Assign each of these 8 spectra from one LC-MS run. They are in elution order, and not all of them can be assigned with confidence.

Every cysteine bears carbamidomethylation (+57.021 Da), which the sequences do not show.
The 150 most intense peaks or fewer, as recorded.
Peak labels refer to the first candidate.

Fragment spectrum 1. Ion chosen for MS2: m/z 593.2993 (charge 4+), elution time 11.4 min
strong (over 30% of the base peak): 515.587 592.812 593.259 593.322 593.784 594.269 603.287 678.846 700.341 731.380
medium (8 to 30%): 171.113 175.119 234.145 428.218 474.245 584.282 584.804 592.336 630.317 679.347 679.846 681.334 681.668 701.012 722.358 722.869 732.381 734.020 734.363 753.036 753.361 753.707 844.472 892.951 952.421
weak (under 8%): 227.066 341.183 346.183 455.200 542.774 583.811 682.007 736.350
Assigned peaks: 175.119: y1 +R, 346.183: y3 +GN, 474.245: y4 +Q, 603.287: y5 +E, 731.380: y6 +K, 844.472: y7 +L, 630.317: y11++, 678.846: y12++ +P, 722.358: y13++ +S, 681.334: y20+++, 700.341: y21+++ +G, 734.020: y22+++ +T, 753.036: y23+++ +G, 171.113: b2 +LG, 542.774: y9-NH3++, 341.183: int PDK, 679.347: y12++ isotope, 679.846: y12++ 2nd isotope, 681.668: y20+++ isotope, 682.007: y20+++ 2nd isotope, 732.381: y6 isotope
Likeliest peptide: LGTGGGGSPDKSPSAQELKEQGNR
How sure: 99%
Close rivals: n/a
Calculated monoisotopic mass: 2369.1571 Da
Precursor error: +4.6 ppm
Backbone bonds with an ion: 13 of 23
Protein's organism: Mus musculus

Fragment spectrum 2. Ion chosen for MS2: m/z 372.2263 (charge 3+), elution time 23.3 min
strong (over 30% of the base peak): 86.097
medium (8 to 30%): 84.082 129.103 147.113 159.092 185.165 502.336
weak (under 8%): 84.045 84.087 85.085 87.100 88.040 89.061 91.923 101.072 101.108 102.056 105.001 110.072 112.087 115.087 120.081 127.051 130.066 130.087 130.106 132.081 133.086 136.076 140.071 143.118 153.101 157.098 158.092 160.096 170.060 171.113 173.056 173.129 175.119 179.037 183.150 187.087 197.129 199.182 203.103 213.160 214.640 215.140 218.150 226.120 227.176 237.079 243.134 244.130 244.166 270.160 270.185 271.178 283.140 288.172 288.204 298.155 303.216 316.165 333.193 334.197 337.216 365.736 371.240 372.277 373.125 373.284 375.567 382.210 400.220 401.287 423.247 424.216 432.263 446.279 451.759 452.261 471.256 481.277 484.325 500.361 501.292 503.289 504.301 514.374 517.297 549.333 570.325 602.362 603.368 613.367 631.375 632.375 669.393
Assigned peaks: 147.113: y1 +K, 333.193: y2 +W, 432.263: y3 +V, 602.362: y5 +VA, 365.736: y6++ +K, 423.247: y7++ +D, 451.759: y8++ +G, 501.292: y9++ +V, 213.160: b2 +IV, 270.185: b3 +G, 129.103: y1-H2O, 130.087: y1-NH3, 316.165: y2-NH3, 185.165: a2, 143.118: int VA-CO, 157.098: int VG, 171.113: int VA, 173.056: int GD, 244.130: int DK, 400.220: int VGDK, 84.082: imm K-NH3, 86.097: imm L/I, 88.040: imm D, 101.108: imm K, 159.092: imm W, 85.085: imm K-NH3 isotope, 87.100: imm L/I isotope, 130.106: y1-H2O isotope, 160.096: imm W isotope, 334.197: y2 isotope, 452.261: y8++ isotope, 603.368: y5 isotope
Likeliest peptide: IVGDKVAVWK
How sure: 99%
Close rivals: n/a
Calculated monoisotopic mass: 1113.6546 Da
Precursor error: +2.2 ppm
Backbone bonds with an ion: 8 of 9

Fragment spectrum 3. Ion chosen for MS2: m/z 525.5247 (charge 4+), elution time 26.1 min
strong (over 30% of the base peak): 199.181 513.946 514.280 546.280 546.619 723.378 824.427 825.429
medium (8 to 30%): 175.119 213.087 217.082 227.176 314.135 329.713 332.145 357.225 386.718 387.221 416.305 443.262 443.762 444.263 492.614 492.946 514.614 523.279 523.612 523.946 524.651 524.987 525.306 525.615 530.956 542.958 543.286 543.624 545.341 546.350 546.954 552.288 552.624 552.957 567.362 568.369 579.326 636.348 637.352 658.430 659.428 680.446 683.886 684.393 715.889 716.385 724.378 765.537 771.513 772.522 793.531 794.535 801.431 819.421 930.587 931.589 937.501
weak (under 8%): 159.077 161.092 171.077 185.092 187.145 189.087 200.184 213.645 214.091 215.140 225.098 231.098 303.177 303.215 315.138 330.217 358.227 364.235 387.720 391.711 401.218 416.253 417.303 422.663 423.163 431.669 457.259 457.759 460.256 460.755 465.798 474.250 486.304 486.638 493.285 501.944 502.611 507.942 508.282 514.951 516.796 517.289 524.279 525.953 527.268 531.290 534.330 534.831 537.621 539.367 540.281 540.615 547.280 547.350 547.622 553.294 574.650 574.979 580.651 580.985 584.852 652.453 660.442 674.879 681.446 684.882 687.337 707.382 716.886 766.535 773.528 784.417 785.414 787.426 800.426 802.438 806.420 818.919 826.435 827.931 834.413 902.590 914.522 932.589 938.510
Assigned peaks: 332.145: y3 +PDT, 357.225: b3 +RLS, 567.362: b5 +PL, 680.446: b6 +L, 793.531: b7 +L, 930.587: b8 +H, 465.798: b8++, 534.330: b9++ +H, 584.852: b10++ +T, 715.889: b12++ +M(ox)D, 784.417: b13++ +H, 523.279: b13+++, 827.931: b14++ +S, 552.288: b14+++, 217.082: y2-H2O, 314.135: y3-H2O, 818.919: b14-H2O++, 819.421: b14-NH3++, 539.367: a5, 652.453: a6, 765.537: a7, 902.590: a8, 364.235: int LLH, 315.138: y3-H2O isotope, 358.227: b3 isotope, 523.612: b13+++ isotope, 523.946: b13+++ 2nd isotope, 524.279: b13+++ 3rd isotope, 534.831: b9++ isotope, 552.624: b14+++ isotope, 552.957: b14+++ 2nd isotope, 553.294: b14+++ 3rd isotope, 568.369: b5 isotope, 681.446: b6 isotope, 716.385: b12++ isotope, 716.886: b12++ 2nd isotope, 766.535: a7 isotope, 794.535: b7 isotope, 931.589: b8 isotope, 932.589: b8 2nd isotope
Likeliest peptide: RLSPLLLHHTM(ox)DHSIPDT
How sure: 99%
Close rivals: n/a
Calculated monoisotopic mass: 2098.0630 Da
Precursor error: +3.2 ppm
Backbone bonds with an ion: 11 of 17
Protein's organism: Mus musculus

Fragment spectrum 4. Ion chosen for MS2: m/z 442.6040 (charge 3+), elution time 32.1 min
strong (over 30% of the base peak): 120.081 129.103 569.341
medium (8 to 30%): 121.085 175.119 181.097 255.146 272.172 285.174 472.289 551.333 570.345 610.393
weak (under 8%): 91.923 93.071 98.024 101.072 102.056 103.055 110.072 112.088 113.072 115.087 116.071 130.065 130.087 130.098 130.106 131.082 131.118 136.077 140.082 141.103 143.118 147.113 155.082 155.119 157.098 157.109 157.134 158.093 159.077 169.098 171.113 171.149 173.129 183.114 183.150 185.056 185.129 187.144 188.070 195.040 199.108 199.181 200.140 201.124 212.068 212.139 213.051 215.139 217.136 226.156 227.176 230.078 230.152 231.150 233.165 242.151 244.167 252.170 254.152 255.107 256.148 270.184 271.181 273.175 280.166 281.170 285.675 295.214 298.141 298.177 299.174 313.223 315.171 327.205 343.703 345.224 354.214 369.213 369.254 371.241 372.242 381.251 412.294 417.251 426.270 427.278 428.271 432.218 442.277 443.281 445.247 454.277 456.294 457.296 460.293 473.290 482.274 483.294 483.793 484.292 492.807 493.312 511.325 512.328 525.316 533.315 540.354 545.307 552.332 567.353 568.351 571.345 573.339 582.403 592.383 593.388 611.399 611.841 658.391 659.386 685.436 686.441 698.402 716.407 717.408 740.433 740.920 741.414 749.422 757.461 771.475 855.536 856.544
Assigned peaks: 175.119: y1 +R, 272.172: y2 +P, 371.241: y3 +V, 472.289: y4 +T, 569.341: y5 +P, 285.174: y5++, 716.407: y6 +F, 185.129: b2 +AL, 313.223: b3 +K, 511.325: b5 +PT, 610.393: b6 +V, 757.461: b7 +F, 157.109: y1-H2O, 158.093: y1-NH3, 255.146: y2-NH3, 354.214: y3-NH3, 454.277: y4-H2O, 551.333: y5-H2O, 698.402: y6-H2O, 295.214: b3-H2O, 493.312: b5-H2O, 592.383: b6-H2O, 740.433: b7-NH3, 157.134: a2, 171.113: int PT-CO, 173.129: int TV-CO, 181.097: int PT-H2O, 183.114: int TV-H2O, 199.108: int PT, 201.124: int TV, 226.156: int KP, 280.166: int PTV-H2O, 298.177: int PTV, 327.205: int KPT, 426.270: int KPTV, 445.247: int PTVF, 112.088: imm R-NH3, 120.081: imm F, 121.085: imm F isotope, 256.148: y2-NH3 isotope, 273.175: y2 isotope, 281.170: int PTV-H2O isotope, 285.675: y5++ isotope, 372.242: y3 isotope, 427.278: int KPTV isotope, 473.290: y4 isotope, 512.328: b5 isotope, 552.332: y5-H2O isotope, 570.345: y5 isotope, 571.345: y5 2nd isotope, 593.388: b6-H2O isotope, 611.399: b6 isotope, 717.408: y6 isotope
Likeliest peptide: ALKPTVFPTVPR
How sure: 99%
Close rivals: n/a
Calculated monoisotopic mass: 1324.7867 Da
Precursor error: +2.6 ppm
Backbone bonds with an ion: 9 of 11
Protein's organism: Mus musculus

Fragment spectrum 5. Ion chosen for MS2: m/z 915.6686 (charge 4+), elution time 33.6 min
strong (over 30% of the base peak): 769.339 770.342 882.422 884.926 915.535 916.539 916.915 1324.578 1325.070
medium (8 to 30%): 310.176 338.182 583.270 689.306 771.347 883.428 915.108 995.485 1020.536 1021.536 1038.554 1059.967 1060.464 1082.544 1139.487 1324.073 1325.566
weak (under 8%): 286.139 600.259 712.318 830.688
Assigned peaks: 310.176: y2 +YK, 583.270: y5 +SGE, 712.318: y6 +E, 769.339: y7 +G, 882.422: y8 +L, 1082.544: y10 +SI, 338.182: b3 +SHL, 689.306: b6 +GM(ox)F, 1059.967: b19++, 600.259: b11-NH3++, 1324.073: b25-H2O++, 770.342: y7 isotope, 771.347: y7 2nd isotope, 883.428: y8 isotope, 1060.464: b19++ isotope, 1324.578: b25-H2O++ isotope, 1325.070: b25-H2O++ 2nd isotope, 1325.566: b25-H2O++ 3rd isotope
Likeliest peptide: SHLGM(ox)FPQNSTSEANRDTETGTEASILGESGEYK
How sure: 90%
Close rivals: n/a
Calculated monoisotopic mass: 3658.6329 Da
Precursor error: +3.4 ppm
Backbone bonds with an ion: 9 of 33
Protein's organism: Mus musculus

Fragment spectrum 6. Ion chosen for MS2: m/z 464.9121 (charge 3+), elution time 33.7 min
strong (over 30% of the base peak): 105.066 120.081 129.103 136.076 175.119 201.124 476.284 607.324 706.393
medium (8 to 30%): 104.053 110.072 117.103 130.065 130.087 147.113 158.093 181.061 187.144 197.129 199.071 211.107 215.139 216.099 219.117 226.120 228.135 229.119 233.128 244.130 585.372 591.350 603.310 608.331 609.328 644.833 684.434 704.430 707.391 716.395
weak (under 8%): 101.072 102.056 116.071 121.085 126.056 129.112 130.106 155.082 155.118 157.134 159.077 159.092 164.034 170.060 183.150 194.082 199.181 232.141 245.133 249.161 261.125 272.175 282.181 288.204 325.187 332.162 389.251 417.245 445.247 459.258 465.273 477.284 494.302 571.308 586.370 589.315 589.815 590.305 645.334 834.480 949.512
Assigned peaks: 175.119: y1 +R, 288.204: y2 +L, 389.251: y3 +T, 476.284: y4 +S, 607.324: y5 +M, 706.393: y6 +V, 834.480: y7 +K, 949.512: y8 +D, 589.315: y10++ +DL, 216.099: b2 +SQ, 158.093: y1-NH3, 459.258: y4-NH3, 590.305: y5-NH3, 644.833: y11-NH3++, 199.071: b2-NH3, 101.072: imm Q, 104.053: imm M, 477.284: y4 isotope, 589.815: y10++ isotope, 608.331: y5 isotope, 645.334: y11-NH3++ isotope, 707.391: y6 isotope
Likeliest peptide: SQDLDKVMSTLR
How sure: 99%
Close rivals: n/a
Calculated monoisotopic mass: 1391.7079 Da
Precursor error: +4.7 ppm
Backbone bonds with an ion: 9 of 11

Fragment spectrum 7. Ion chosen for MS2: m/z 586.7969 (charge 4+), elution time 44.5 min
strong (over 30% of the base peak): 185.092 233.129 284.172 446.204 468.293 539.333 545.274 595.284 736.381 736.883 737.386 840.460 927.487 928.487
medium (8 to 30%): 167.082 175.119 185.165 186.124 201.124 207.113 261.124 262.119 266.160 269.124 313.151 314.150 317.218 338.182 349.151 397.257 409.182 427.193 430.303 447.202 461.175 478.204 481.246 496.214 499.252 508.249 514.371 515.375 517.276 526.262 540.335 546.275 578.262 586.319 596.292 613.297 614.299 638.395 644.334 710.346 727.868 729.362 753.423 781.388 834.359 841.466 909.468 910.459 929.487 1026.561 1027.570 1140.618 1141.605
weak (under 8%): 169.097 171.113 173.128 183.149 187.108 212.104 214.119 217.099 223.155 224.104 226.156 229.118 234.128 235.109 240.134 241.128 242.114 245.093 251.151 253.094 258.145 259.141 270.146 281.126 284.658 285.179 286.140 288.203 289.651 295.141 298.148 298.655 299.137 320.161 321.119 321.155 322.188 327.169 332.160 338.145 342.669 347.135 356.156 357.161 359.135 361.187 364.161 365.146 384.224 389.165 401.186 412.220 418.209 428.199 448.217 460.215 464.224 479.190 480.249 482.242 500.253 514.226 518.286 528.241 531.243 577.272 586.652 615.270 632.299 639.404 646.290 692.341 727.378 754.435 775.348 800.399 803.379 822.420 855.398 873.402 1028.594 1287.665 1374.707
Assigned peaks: 284.172: y2 +HK, 397.257: y3 +L, 468.293: y4 +A, 539.333: y5 +A, 638.395: y6 +V, 753.423: y7 +D, 840.460: y8 +S, 927.487: y9 +S, 1026.561: y10 +V, 1140.618: y11 +N, 1287.665: y12 +F, 644.334: y12++, 1374.707: y13 +S, 736.381: y14++ +P, 212.104: b3 +GGP, 269.124: b4 +G, 356.156: b5 +S, 427.193: b6 +A, 526.262: b7 +V, 613.297: b8 +S, 710.346: b9 +P, 873.402: b10 +Y, 266.160: y2-H2O, 412.220: y8-NH3++, 909.468: y9-H2O, 910.459: y9-NH3, 727.378: y14-H2O++, 727.868: y14-NH3++, 338.145: b5-H2O, 409.182: b6-H2O, 508.249: b7-H2O, 595.284: b8-H2O, 692.341: b9-H2O, 855.398: b10-H2O, 241.128: a4, 167.082: int SP-H2O, 169.097: int VS-H2O, 171.113: int AV, 185.092: int SP, 186.124: int NV-CO, 187.108: int VS, 207.113: int SF-CO, 214.119: int NV, 217.099: int SF-H2O, 223.155: int LH-CO, 224.104: int PGS-H2O, 233.129: int PY-CO, 235.109: int SF, 240.134: int SAV-H2O, 242.114: int PGS, 251.151: int LH, 258.145: int SAV, 261.124: int PY, 262.119: int FN, 286.140: int DVA, 299.137: int GPGS, 313.151: int PGSA, 314.150: int PSF-H2O, 322.188: int ALH, 332.160: int PSF, 349.151: int SFN, 361.187: int FNV, 389.165: int VSSD, 446.204: int PSFN, 448.217: int SFNV, 499.252: int PGSAVS, 545.274: int PSFNV, 632.299: int PSFNVS, 285.179: y2 isotope, 428.199: b6 isotope, 500.253: int PGSAVS isotope, 540.335: y5 isotope, 546.275: int PSFNV isotope, 596.292: b8-H2O isotope, 614.299: b8 isotope, 639.404: y6 isotope, 736.883: y14++ isotope, 737.386: y14++ 2nd isotope, 841.466: y8 isotope, 928.487: y9 isotope, 929.487: y9 2nd isotope, 1027.570: y10 isotope
Likeliest peptide: GGPGSAVSPYPSFNVSSDVAALHK
How sure: 99%
Close rivals: n/a
Calculated monoisotopic mass: 2343.1495 Da
Precursor error: +3.8 ppm
Backbone bonds with an ion: 20 of 23
Protein's organism: Mus musculus

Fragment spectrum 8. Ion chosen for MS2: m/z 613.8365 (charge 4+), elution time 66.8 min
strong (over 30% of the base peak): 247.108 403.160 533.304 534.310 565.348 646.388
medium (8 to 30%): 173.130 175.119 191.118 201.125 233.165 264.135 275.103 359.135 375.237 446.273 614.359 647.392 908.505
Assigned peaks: 175.119: y1 +R, 375.237: y3 +LS, 446.273: y4 +A, 533.304: y5 +S, 646.388: y6 +L, 275.103: b2-NH3, 403.160: b3-NH3, 264.135: a2, 173.130: int TV-CO, 201.125: int TV, 534.310: y5 isotope, 647.392: y6 isotope
Likeliest peptide: QYQFASGAFLHIKDTVLSALSR
How sure: 60%
Close rivals: other - 40%

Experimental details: Sample source (organism): Mus musculus. Experimental condition: strain: GAN-KP gastric cancer cells; material: extracellular vesicles from conditioned medium. Proteins were digested with trypsin. The peptides were measured on Q Exactive.